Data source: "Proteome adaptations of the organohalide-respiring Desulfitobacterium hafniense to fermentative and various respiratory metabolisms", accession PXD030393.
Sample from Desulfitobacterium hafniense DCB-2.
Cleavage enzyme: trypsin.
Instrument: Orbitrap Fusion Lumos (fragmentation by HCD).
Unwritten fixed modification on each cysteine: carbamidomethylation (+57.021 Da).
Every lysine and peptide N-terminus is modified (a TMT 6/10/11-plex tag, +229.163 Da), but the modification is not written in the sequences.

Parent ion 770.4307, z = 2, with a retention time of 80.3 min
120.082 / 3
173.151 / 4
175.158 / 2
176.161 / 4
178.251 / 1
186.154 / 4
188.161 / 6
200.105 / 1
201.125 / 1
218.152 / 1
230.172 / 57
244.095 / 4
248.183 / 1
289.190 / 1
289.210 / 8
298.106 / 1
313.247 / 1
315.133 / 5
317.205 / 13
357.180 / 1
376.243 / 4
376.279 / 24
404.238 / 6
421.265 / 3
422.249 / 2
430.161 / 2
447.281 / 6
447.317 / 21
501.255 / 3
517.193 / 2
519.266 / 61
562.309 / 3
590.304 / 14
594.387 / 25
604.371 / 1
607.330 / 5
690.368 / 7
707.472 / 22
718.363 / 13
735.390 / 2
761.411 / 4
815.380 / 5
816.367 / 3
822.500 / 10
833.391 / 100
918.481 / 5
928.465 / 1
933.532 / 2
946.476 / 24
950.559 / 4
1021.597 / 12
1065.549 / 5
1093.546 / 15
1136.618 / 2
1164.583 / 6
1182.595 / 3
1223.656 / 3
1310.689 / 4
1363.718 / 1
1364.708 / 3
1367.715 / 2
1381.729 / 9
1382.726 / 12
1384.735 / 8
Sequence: SSDAQDIFAK
Confidence: 0.99
Monoisotopic mass: 1538.8346 Da; Error: +7.9 ppm; Matched intensity: 83%; Cleavages seen: 9 of 9; Stretches of unproven order: none
Ion assignments:
120.082 / 3 (F immonium)
173.151 / 4 (?)
175.158 / 2 (?)
176.161 / 4 (?)
178.251 / 1 (?)
186.154 / 4 (?)
188.161 / 6 (?)
200.105 / 1 (internal AQ)
201.125 / 1 (?)
218.152 / 1 (?)
230.172 / 57 (tag ion)
244.095 / 4 (internal QD)
248.183 / 1 (?)
289.190 / 1 (?)
289.210 / 8 (a1)
298.106 / 1 (?)
313.247 / 1 (?)
315.133 / 5 (internal DAQ)
317.205 / 13 (b1)
357.180 / 1 (internal QDI)
376.243 / 4 (a2)
376.279 / 24 (y1)
404.238 / 6 (b2)
421.265 / 3 (?)
422.249 / 2 (?)
430.161 / 2 (internal DAQD)
447.281 / 6 (?)
447.317 / 21 (y2)
501.255 / 3 (b3-H2O)
517.193 / 2 (?)
519.266 / 61 (b3)
562.309 / 3 (a4)
590.304 / 14 (b4)
594.387 / 25 (y3)
604.371 / 1 (?)
607.330 / 5 (?)
690.368 / 7 (a5)
707.472 / 22 (y4)
718.363 / 13 (b5)
735.390 / 2 (?)
761.411 / 4 (?)
815.380 / 5 (b6-H2O)
816.367 / 3 (b6-NH3)
822.500 / 10 (y5)
833.391 / 100 (b6)
918.481 / 5 (a7)
928.465 / 1 (b7-H2O)
933.532 / 2 (y6-NH3)
946.476 / 24 (b7)
950.559 / 4 (y6)
1021.597 / 12 (y7)
1065.549 / 5 (a8)
1093.546 / 15 (b8)
1136.618 / 2 (y8)
1164.583 / 6 (b9)
1182.595 / 3 (?)
1223.656 / 3 (y9)
1310.689 / 4 (?)
1363.718 / 1 (?)
1364.708 / 3 (?)
1367.715 / 2 (?)
1381.729 / 9 (?)
1382.726 / 12 (?)
1384.735 / 8 (?)